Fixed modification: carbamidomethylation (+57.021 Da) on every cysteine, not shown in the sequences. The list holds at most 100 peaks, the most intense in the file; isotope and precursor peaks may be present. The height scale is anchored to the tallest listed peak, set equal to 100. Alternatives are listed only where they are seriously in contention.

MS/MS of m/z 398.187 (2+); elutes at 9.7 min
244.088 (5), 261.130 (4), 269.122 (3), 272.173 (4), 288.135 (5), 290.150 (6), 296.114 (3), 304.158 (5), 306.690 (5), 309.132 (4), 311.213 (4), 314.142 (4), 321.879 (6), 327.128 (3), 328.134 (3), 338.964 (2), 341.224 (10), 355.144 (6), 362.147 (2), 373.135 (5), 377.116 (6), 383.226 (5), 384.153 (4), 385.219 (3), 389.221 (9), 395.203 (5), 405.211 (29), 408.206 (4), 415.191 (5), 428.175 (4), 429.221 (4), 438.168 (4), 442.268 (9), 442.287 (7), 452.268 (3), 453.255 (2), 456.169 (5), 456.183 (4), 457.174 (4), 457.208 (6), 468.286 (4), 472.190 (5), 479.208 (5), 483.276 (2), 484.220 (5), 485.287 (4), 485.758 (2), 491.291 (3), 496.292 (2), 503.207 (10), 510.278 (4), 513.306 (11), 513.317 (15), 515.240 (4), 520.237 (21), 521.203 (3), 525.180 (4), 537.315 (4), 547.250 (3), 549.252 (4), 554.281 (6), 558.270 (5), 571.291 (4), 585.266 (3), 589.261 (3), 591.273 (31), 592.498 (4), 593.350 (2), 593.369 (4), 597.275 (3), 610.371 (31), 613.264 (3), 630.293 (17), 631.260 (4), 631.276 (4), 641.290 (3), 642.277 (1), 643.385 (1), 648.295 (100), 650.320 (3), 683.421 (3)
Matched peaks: 648.30 [y6], 591.27 [y5], 405.21 [y3], 520.24 [y4], 503.21 [y4-NH3], 304.16 [y2], 631.28 [y6-NH3]
Top hit: FGADTER (almost certain)
Modifications: none | Elemental formula: C33H50N10O13 | Calculated monoisotopic mass: 794.3559 Da | Share of listed intensity explained: 36% | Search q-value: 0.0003 | Species: Brucella abortus | Measured neutral mass: 794.359 Da

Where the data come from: Material from Brucella abortus was analysed. The sample: material: cell lysate; extract: Strep-tag affinity pull-down of MpcA (MagStrep XT beads). Protease used: trypsin. The spectra were recorded on timsTOF Pro.